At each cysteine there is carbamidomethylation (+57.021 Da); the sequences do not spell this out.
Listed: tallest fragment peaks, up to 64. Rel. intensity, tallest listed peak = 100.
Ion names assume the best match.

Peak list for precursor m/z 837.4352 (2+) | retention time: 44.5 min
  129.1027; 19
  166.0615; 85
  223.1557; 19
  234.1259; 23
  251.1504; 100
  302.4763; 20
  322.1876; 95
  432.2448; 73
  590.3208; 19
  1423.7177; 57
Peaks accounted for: y14+ 1423.7177 | b2+ 251.1504 | b3+ 322.1876 | y1-H2O+ 129.1027 | a2+ 223.1557
Possible peptides:
* LHAGTEETFTGIRGGK (tentative, 60%)

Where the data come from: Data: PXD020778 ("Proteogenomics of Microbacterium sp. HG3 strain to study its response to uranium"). The analysed material came from Microbacterium sp. Sample conditions: strain: HG3. The enzyme used for digestion was trypsin. For these measurements the instrument was Q Exactive HF.